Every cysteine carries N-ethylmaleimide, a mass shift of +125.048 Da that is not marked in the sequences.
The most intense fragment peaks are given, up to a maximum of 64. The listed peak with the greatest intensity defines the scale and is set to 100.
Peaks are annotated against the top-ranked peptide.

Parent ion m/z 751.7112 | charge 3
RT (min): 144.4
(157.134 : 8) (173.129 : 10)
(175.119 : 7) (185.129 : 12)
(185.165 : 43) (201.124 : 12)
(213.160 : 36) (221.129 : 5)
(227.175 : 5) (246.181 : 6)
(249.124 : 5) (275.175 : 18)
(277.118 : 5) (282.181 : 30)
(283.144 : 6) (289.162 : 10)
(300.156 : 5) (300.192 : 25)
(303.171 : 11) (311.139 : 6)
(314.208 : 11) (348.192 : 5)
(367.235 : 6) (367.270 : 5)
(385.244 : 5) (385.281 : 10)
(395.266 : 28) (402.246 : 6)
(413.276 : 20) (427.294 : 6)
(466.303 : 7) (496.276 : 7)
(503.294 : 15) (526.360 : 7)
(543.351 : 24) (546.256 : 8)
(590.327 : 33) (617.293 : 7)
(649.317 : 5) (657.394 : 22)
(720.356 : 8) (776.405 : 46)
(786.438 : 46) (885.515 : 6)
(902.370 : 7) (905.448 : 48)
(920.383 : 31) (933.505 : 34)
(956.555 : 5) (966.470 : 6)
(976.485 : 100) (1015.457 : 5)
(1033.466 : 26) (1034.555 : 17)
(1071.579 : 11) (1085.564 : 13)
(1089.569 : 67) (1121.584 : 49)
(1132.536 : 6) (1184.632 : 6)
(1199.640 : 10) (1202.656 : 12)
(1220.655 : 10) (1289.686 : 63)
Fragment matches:
157.134,a2+
185.129,b2+
246.181,y2+
282.181,int. IVS-H2O
300.156,int. GEI
300.192,int. IVS
348.192,b3+
543.351,y5+
657.394,y6+
786.438,y7+
902.370,b8-H2O+
920.383,b8+
933.505,y8+
1015.457,b9-H2O+
1033.466,b9+
1034.555,y9+
1121.584,y10+
1132.536,b10+
1220.655,y11+
Top candidate: LAYCTGGEIVSTFENPSLVK
Confidence: very strong, 99%
Could also be: n/a
Mods: only the fixed ones
Formula: C101H157N23O33S
Error: +3.7 ppm
Share of listed intensity explained: 33%
Protein: T-complex protein 1 subunit beta (CCT2, Q9W392)
Protein positions: 323-342
Protein's organism: Drosophila melanogaster
Observed mass: 2252.112 Da
Residues whose order the peaks leave open: L1-A2, C4-E8, P16-L18, V19-K20

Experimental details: Sample: Drosophila melanogaster. Experimental condition: strain: S2R+; material: cells; silac mix: Hakai knockdown (heavy) vs lacZ control knockdown (light), forward. The peptides come from proteins digested with trypsin. Precursors were fragmented using HCD; instrument: Q Exactive Plus.